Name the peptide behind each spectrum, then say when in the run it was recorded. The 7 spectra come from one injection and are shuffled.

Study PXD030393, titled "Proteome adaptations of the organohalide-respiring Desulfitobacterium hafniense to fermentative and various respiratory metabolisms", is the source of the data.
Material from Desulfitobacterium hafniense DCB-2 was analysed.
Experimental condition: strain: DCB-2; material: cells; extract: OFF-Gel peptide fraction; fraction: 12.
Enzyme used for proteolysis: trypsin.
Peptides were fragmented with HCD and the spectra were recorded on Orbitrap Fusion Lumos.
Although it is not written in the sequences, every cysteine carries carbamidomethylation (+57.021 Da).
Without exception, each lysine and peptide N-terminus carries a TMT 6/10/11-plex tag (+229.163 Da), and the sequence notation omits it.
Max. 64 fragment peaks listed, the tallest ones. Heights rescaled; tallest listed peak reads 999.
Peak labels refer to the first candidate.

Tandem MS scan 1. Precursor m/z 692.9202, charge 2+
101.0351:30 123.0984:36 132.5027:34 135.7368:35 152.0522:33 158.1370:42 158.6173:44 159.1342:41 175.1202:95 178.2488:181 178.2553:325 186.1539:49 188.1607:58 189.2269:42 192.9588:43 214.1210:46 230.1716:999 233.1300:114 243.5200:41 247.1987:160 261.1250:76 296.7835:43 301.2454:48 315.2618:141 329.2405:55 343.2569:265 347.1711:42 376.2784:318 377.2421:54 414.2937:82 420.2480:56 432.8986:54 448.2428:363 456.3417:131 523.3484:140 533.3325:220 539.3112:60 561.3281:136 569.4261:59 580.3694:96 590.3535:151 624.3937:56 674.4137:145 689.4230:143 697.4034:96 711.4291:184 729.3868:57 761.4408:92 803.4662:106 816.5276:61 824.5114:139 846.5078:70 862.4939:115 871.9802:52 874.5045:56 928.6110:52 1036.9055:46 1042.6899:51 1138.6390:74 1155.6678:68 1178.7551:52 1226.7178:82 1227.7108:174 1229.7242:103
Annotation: y1 at 376.2784, y2 at 523.3484, y3 at 624.3937, y4 at 711.4291, y5 at 824.5114, b1 at 448.2428, b2 at 561.3281, b3 at 674.4137, b4 at 761.4408, b5 at 862.4939, a1 at 420.2480, a2 at 533.3325, tag ion at 230.1716
Best match: W[Dioxidation]IISTFK
Match probability: 90%
RT: 102.9 min

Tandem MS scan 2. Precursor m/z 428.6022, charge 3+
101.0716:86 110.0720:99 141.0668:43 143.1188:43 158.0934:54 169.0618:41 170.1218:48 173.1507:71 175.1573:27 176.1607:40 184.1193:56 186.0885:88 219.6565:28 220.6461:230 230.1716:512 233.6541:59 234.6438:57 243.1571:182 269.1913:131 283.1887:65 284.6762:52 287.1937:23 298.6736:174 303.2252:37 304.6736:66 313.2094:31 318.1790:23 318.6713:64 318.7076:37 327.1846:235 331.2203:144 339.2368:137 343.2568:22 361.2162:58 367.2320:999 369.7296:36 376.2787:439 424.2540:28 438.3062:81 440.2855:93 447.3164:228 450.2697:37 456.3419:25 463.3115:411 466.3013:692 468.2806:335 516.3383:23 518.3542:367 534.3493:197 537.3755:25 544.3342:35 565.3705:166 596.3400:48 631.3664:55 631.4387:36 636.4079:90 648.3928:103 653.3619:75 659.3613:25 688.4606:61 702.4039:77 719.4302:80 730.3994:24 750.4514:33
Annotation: y1 at 376.2787, y2 at 463.3115, y3 at 534.3493, y4 at 648.3928, y5 at 719.4302, b1 at 367.2320, b1^2 at 184.1193, b2 at 466.3013, b2^2 at 233.6541, b3 at 565.3705, b3^2 at 283.1887, b4 at 636.4079, b4^2 at 318.7076, b5 at 750.4514, y3-18 at 516.3383, y4-17 at 631.3664, y5-17 at 702.4039, a1 at 339.2368, a2 at 438.3062, a3 at 537.3755, internal AN-28 at 158.0934, internal AN at 186.0885, imm H at 110.0720, tag ion at 230.1716
Best match: HVVANASK
Match probability: 99%
RT: 49.0 min

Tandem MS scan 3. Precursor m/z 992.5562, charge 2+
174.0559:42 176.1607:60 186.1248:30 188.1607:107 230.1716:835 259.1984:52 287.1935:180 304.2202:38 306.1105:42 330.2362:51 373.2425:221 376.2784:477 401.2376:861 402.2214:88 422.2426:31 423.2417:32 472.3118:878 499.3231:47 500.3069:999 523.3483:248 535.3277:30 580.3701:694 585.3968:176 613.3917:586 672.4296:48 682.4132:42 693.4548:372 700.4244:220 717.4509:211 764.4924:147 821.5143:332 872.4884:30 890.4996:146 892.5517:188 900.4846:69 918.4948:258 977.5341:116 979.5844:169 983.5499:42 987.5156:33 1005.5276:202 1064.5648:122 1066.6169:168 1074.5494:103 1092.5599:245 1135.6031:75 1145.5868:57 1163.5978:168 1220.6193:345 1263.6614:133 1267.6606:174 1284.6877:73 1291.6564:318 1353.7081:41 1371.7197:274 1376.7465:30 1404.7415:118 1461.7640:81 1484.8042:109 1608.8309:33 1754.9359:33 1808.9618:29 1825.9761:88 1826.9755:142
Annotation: y1 at 376.2784, y2 at 523.3483, y3 at 580.3701, y4 at 693.4548, y5 at 764.4924, y6 at 821.5143, y7 at 892.5517, y8 at 979.5844, y9 at 1066.6169, y10 at 1284.6877, y11 at 1371.7197, y12 at 1484.8042, b1 at 287.1935, b2 at 401.2376, b3 at 500.3069, b4 at 613.3917, b5 at 700.4244, b6 at 918.4948, b7 at 1005.5276, b8 at 1092.5599, b9 at 1163.5978, b10 at 1220.6193, b11 at 1291.6564, b12 at 1404.7415, b13 at 1461.7640, b14 at 1608.8309, y10-17 at 1267.6606, y11-18 at 1353.7081, b5-18 at 682.4132, b6-18 at 900.4846, b7-18 at 987.5156, b8-18 at 1074.5494, b9-18 at 1145.5868, a1 at 259.1984, a2 at 373.2425, a3 at 472.3118, a4 at 585.3968, a5 at 672.4296, a6 at 890.4996, a7 at 977.5341, a8 at 1064.5648, a9 at 1135.6031, a11 at 1263.6614, a12 at 1376.7465, prec-18^2 at 983.5499, internal SW[Dioxidation] at 306.1105, tag ion at 230.1716
Best match: GNVISW[Dioxidation]SSAGALGFK
Match probability: 90%
RT: 102.9 min

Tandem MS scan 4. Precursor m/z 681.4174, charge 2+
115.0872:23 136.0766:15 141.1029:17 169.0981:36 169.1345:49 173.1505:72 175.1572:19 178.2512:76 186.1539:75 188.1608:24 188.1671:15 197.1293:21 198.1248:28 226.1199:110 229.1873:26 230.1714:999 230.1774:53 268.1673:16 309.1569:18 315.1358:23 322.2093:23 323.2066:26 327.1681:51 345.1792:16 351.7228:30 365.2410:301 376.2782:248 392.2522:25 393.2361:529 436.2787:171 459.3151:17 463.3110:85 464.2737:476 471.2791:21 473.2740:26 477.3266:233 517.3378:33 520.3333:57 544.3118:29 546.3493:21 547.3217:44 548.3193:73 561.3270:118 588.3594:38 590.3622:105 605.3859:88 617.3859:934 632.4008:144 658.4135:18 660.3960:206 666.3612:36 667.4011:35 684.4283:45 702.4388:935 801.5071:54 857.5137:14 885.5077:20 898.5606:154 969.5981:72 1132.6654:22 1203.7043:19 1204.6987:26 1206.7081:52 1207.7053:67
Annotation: y1 at 376.2782, y2 at 477.3266, y3 at 605.3859, y4 at 702.4388, y4^2 at 351.7228, y5 at 801.5071, y6 at 898.5606, y7 at 969.5981, b1 at 393.2361, b2 at 464.2737, b3 at 561.3270, b4 at 660.3960, b6 at 885.5077, y2-18 at 459.3151, y3-17 at 588.3594, y4-18 at 684.4283, y5-18^2 at 392.2522, a1 at 365.2410, a2 at 436.2787, a4 at 632.4008, a6 at 857.5137, internal AP-28 at 141.1029, internal AP at 169.0981, internal PV-28 at 169.1345, internal PV at 197.1293, internal PQ-28 at 198.1248, internal PQ at 226.1199, internal APV at 268.1673, internal PQT-18 at 309.1569, internal PQT at 327.1681, imm Y at 136.0766, tag ion at 230.1714
Best match: YAPVPQTK
Match probability: 99%
RT: 68.0 min

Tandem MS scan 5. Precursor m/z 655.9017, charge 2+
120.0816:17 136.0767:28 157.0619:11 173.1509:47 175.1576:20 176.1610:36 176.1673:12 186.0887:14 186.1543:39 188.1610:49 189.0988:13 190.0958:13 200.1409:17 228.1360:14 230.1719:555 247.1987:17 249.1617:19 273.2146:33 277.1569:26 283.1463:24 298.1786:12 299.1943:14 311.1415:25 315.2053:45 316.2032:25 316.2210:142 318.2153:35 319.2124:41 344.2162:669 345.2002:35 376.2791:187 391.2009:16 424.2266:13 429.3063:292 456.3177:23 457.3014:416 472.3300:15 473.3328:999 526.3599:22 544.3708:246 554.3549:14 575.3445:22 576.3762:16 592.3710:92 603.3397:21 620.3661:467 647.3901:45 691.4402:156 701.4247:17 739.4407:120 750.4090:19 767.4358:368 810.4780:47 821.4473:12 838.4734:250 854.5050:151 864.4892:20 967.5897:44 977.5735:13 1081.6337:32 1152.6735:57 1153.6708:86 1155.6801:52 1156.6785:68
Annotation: y1 at 376.2791, y2 at 473.3328, y3 at 544.3708, y4 at 691.4402, y5 at 854.5050, y6 at 967.5897, b1 at 344.2162, b2 at 457.3014, b3 at 620.3661, b4 at 767.4358, b5 at 838.4734, y3-18 at 526.3599, b3-17 at 603.3397, b4-17 at 750.4090, b5-17 at 821.4473, a1 at 316.2210, a2 at 429.3063, a3 at 592.3710, a4 at 739.4407, a5 at 810.4780, prec-17^2 at 647.3901, internal IY-28 at 249.1617, internal IY at 277.1569, internal YF-28 at 283.1463, internal YF at 311.1415, internal IYF at 424.2266, imm F at 120.0816, imm Y at 136.0767, tag ion at 230.1719
Best match: NIYFAPK
Match probability: 99%
RT: 85.6 min

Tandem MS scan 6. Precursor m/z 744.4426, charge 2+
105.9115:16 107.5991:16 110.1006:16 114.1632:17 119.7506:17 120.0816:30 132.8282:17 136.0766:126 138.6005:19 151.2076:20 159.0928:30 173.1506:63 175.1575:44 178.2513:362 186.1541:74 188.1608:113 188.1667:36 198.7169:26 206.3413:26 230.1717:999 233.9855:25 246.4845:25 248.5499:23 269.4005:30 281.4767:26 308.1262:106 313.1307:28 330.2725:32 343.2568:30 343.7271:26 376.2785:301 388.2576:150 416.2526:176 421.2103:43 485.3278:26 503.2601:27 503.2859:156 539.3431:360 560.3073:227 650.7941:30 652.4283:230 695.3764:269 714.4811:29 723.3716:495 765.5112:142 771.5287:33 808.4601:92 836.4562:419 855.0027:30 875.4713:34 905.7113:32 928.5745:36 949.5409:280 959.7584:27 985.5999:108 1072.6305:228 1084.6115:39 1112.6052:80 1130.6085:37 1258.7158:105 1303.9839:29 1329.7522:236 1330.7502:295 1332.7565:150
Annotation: y1 at 376.2785, y2 at 539.3431, y3 at 652.4283, y4 at 765.5112, y5 at 928.5745, y6 at 985.5999, y7 at 1072.6305, b1 at 416.2526, b2 at 503.2859, b3 at 560.3073, b4 at 723.3716, b5 at 836.4562, b6 at 949.5409, b7 at 1112.6052, a1 at 388.2576, a4 at 695.3764, a5 at 808.4601, a7 at 1084.6115, internal SGY at 308.1262, internal SGYL at 421.2103, imm Y at 136.0766, imm W at 159.0928, tag ion at 230.1717
Best match: WSGYLLYK
Match probability: 99%
RT: 103.4 min

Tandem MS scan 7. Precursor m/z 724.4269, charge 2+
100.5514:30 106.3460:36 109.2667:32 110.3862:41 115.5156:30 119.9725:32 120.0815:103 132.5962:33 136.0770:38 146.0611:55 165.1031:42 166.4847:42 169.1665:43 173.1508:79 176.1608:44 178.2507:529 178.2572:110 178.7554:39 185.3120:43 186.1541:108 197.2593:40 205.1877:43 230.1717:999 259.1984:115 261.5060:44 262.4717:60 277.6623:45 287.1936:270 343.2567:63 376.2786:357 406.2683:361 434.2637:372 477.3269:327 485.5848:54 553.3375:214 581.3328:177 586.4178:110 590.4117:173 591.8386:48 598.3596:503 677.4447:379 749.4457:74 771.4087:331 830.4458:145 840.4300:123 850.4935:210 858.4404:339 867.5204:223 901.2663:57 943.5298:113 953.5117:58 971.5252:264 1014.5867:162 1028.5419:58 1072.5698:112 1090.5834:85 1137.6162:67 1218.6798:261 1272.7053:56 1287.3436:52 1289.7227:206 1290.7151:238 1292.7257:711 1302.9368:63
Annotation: y1 at 376.2786, y2 at 477.3269, y3 at 590.4117, y4 at 677.4447, y5 at 867.5204, y6 at 1014.5867, b1 at 287.1936, b2 at 434.2637, b3 at 581.3328, b4 at 771.4087, b5 at 858.4404, b6 at 971.5252, b7 at 1072.5698, y5-17 at 850.4935, b5-18 at 840.4300, b6-18 at 953.5117, a1 at 259.1984, a2 at 406.2683, a3 at 553.3375, a5 at 830.4458, a6 at 943.5298, imm F at 120.0815, tag ion at 230.1717
Best match: GFFW[Trp->Kynurenin]SLTK
Match probability: 90%
RT: 109.9 min